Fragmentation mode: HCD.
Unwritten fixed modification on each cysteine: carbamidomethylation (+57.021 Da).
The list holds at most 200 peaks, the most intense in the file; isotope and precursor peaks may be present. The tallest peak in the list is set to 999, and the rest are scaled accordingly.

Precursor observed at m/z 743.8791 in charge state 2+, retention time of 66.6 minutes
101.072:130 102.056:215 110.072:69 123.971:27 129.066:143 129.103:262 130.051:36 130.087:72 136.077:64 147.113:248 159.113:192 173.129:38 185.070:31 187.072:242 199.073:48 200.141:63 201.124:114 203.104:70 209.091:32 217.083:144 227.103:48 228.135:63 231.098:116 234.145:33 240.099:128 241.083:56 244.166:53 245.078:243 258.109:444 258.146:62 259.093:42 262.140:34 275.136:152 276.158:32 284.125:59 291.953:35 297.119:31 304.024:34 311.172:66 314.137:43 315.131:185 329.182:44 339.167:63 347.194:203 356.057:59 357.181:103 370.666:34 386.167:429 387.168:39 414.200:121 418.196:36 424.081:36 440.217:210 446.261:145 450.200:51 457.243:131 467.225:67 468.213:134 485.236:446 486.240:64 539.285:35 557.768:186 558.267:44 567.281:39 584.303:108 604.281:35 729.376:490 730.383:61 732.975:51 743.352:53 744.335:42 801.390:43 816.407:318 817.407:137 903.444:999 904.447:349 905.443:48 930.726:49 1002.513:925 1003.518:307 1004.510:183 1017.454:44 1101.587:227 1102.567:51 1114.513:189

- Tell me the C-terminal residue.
  Lysine (K)

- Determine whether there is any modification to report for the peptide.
  No modifications to list.

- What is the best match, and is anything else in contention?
  AGEQVVSSPADVAEK - confident

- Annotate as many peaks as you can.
  a2 = 101.072; Imm-E = 102.056; b2 = 129.066; y1-H2O = 129.103; y1-NH3 = 130.087; y1 = 147.113; internal GE = 187.072; internal QV-CO = 200.141; internal QV = 228.135; b3-H2O = 240.099; b3 = 258.109; y2-H2O = 258.146; y2 = 276.158; internal PAD = 284.125; internal GEQ-H2O = 297.119; internal GEQ = 315.131; y3-H2O = 329.182; internal EQV-H2O = 339.167; y3 = 347.194; internal EQV = 357.181; b4 = 386.167; b4 isotope = 387.168; internal GEQV = 414.200; y4 = 446.261; a5 = 457.243; b5-H2O = 467.225; b5-NH3 = 468.213; b5 = 485.236; b5 isotope = 486.240; b6-NH3 = 567.281; b6 = 584.303; y7 = 729.376; y7 isotope = 730.383; y8 = 816.407; y8 isotope = 817.407; y9 = 903.444; y9 isotope = 904.447; y9 2nd isotope = 905.443; y10 = 1002.513; y10 isotope = 1003.518; y11 = 1101.587

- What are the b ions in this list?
  b2, b3, b4, b5 and b6.